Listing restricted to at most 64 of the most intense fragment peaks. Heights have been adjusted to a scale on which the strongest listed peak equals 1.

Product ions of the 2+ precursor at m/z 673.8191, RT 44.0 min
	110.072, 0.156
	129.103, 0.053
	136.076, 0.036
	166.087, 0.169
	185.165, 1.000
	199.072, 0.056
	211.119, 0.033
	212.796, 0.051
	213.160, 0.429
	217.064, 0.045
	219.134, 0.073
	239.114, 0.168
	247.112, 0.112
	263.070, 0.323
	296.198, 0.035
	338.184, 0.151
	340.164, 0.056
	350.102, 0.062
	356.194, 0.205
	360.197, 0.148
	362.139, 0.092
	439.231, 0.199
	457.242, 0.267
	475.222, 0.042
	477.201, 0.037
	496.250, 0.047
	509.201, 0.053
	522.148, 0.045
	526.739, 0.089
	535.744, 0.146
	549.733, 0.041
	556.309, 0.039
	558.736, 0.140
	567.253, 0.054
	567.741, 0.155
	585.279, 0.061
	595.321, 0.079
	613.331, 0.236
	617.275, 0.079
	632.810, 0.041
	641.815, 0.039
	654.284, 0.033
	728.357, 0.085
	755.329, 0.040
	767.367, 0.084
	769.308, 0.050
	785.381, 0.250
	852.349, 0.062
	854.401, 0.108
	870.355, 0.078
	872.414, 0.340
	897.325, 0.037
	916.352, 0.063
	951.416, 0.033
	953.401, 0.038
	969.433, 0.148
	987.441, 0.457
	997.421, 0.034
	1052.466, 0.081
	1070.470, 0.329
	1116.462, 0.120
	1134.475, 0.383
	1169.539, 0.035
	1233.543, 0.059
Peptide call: IVM[Oxidation]DSGDGVTHTV
Estimated probability: 99%
Formula: C55H91N15O22S
Precursor error: +3.9 ppm
Share of listed intensity explained: 84%
Bond coverage: 11 of 12
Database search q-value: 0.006
Neutral mass: 1345.624 Da
Peak assignments:
	110.072, 0.156 = imm H
	129.103, 0.053 = ?
	136.076, 0.036 = ?
	166.087, 0.169 = ?
	185.165, 1.000 = a2
	199.072, 0.056 = ?
	211.119, 0.033 = TH-CO internal
	212.796, 0.051 = ?
	213.160, 0.429 = b2
	217.064, 0.045 = ?
	219.134, 0.073 = y2
	239.114, 0.168 = TH internal
	247.112, 0.112 = VM[Oxidation] internal
	263.070, 0.323 = M[Oxidation]D internal
	296.198, 0.035 = b3-CH4SO
	338.184, 0.151 = y3-H2O
	340.164, 0.056 = THT internal
	350.102, 0.062 = M[Oxidation]DS internal
	356.194, 0.205 = y3
	360.197, 0.148 = b3
	362.139, 0.092 = VM[Oxidation]D internal
	439.231, 0.199 = y4-H2O
	457.242, 0.267 = y4
	475.222, 0.042 = b4
	477.201, 0.037 = ?
	496.250, 0.047 = ?
	509.201, 0.053 = ?
	522.148, 0.045 = ?
	526.739, 0.089 = ?
	535.744, 0.146 = y11-CH4SO²⁺
	549.733, 0.041 = ?
	556.309, 0.039 = y5
	558.736, 0.140 = y11-H2O²⁺
	567.253, 0.054 = ?
	567.741, 0.155 = y11²⁺
	585.279, 0.061 = y12-CH4SO²⁺
	595.321, 0.079 = y6-H2O
	613.331, 0.236 = y6
	617.275, 0.079 = y12²⁺
	632.810, 0.041 = ?
	641.815, 0.039 = precursor-CH4SO²⁺
	654.284, 0.033 = ?
	728.357, 0.085 = y7
	755.329, 0.040 = ?
	767.367, 0.084 = y8-H2O
	769.308, 0.050 = ?
	785.381, 0.250 = y8
	852.349, 0.062 = ?
	854.401, 0.108 = y9-H2O
	870.355, 0.078 = ?
	872.414, 0.340 = y9
	897.325, 0.037 = ?
	916.352, 0.063 = ?
	951.416, 0.033 = ?
	953.401, 0.038 = ?
	969.433, 0.148 = y10-H2O
	987.441, 0.457 = y10
	997.421, 0.034 = ?
	1052.466, 0.081 = ?
	1070.470, 0.329 = y11-CH4SO
	1116.462, 0.120 = y11-H2O
	1134.475, 0.383 = y11
	1169.539, 0.035 = y12-CH4SO
	1233.543, 0.059 = y12

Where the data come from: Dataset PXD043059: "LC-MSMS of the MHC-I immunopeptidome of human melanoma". Species of origin: Homo sapiens. Sample details: extract: MHC class I immunoprecipitated peptides. Proteolytic digestion was not part of the sample preparation. The instrument was orbitrap.